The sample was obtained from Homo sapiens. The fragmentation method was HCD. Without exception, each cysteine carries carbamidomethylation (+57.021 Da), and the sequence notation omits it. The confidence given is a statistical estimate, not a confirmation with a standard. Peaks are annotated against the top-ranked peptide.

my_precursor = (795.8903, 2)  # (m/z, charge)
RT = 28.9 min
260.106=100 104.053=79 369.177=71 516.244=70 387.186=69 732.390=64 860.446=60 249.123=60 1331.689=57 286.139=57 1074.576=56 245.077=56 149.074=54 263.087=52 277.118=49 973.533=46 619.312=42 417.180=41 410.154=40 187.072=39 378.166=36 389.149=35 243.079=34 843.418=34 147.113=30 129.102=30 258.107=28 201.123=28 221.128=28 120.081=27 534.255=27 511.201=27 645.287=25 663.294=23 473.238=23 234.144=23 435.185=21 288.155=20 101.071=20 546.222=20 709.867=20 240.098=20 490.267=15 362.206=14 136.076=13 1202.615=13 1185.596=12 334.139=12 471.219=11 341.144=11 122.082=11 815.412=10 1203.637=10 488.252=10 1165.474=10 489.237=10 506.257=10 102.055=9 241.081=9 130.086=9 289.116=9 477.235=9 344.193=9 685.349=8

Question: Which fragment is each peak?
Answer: 147.113 (y1), 234.144 (y2), 362.206 (y3), 490.267 (y4), 619.312 (y5), 732.390 (y6), 860.446 (y7), 973.533 (y8), 1074.576 (y9), 1331.689 (y11), 260.106 (b2), 389.149 (b3), 129.102 (y1-H2O), 130.086 (y1-NH3), 344.193 (y3-H2O), 473.238 (y4-NH3), 843.418 (y7-NH3), 1185.596 (y10-NH3), 243.079 (b2-NH3), 101.071 (imm Q), 102.055 (imm E), 104.053 (imm M)

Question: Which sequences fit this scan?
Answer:
1) MQEQTLQLEQQSK (confident)

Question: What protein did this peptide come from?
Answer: ATPase family AAA domain-containing protein 3A (ATAD3A, Q9NVI7), residues 80 to 92 (not unique: other genes encoding it, 2).